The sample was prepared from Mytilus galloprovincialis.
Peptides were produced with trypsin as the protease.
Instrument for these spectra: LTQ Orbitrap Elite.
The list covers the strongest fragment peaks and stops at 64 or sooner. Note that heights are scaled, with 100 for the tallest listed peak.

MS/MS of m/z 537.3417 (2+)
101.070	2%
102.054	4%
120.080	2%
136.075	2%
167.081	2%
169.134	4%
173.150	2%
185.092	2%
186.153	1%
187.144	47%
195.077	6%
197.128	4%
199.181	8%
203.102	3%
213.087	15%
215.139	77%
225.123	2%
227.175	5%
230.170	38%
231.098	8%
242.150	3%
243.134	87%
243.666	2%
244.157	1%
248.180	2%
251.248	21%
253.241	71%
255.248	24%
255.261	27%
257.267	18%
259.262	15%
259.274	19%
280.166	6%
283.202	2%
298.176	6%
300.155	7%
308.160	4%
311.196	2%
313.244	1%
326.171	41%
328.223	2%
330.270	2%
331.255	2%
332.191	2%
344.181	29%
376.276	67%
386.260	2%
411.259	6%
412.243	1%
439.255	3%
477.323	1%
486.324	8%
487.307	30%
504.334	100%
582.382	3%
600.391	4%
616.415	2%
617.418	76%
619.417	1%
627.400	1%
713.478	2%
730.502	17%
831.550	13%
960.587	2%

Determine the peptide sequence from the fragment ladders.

The precursor's neutral mass is 1072.669 Da, given m/z 537.3417 and charge 2+.

y ladder as read from the C-terminus, with water plus a proton (19.018) as the base:
y1 376.276: +357.258 = K(+229.16)
y2 504.334: +128.058 = Q
y3 617.418: +113.084 = L/I
y4 730.502: +113.084 = L/I
y5 831.550: +101.048 = T
y6 960.587: +129.037 = E
Gap from the last y ion to MH+: 113.09 = L/I

Starting from a proton (1.007), the b series reads from the N-terminus:
b2 243.134: +242.127 = perhaps E + L/I (order unknown)
b3 344.181: +101.047 = T

Matched to LETLLQK(+229.16), 1072.670 Da calc. These steps cannot tell L from I.

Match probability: 99%
Fragment matches: 101.07 (immonium Q), 102.05 (immonium E), 199.18 (internal-LL-CO), 203.10 (internal-ET-CO), 213.09 (internal-ET-H2O), 215.14 (a2), 225.12 (b2-H2O), 227.18 (internal-LL), 230.17 (whole tag), 231.10 (internal-ET), 242.15 (internal-LQ), 243.13 (b2), 326.17 (b3-H2O), 328.22 (internal-TLL), 344.18 (b3), 376.28 (y1), 439.26 (b4-H2O), 486.32 (y2-H2O), 487.31 (y2-NH3), 504.33 (y2), 600.39 (y3-NH3), 617.42 (y3), 713.48 (y4-NH3), 730.50 (y4), 831.55 (y5), 960.59 (y6)